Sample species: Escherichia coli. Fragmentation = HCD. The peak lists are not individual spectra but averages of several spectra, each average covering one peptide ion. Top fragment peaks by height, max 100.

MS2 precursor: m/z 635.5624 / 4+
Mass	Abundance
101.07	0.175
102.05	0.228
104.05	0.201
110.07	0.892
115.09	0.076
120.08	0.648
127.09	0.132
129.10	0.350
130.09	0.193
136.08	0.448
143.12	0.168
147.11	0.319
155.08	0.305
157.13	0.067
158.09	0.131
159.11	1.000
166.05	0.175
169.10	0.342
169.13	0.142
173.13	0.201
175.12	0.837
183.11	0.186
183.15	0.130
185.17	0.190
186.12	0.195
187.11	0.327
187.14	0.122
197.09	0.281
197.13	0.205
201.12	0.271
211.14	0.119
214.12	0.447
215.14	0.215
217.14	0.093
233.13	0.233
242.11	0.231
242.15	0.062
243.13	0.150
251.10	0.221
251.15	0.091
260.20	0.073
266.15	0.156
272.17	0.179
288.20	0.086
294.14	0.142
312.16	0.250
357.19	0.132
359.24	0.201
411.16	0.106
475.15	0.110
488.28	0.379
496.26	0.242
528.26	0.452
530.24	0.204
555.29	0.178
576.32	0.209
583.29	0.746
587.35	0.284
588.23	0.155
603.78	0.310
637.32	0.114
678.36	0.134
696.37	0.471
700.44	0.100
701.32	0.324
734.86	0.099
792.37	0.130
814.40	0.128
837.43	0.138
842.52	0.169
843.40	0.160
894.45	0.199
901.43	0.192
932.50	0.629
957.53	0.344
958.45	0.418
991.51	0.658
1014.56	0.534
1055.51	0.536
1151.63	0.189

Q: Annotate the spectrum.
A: {"a1": 102.05, "Imm-M": 104.05, "Imm-H": 110.07, "y1-17": 158.09, "y1": 175.12, "y2": 288.20, "b3": 357.19, "y3": 359.24, "y4": 488.28, "a5": 555.29, "y11^2": 576.32, "b5": 583.29, "y5": 587.35, "b6-18": 678.36, "b6": 696.37, "y6": 700.44, "y14^2": 734.86, "y15^2": 792.37, "y8": 842.52, "b7": 843.40, "y9": 957.53, "y10": 1014.56, "y11": 1151.63}

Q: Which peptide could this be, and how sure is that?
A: ERAPELM[+15.9949]IDGEMHGDAALVEAIR
Confidence in the match: almost certain, 98%
Runners-up: none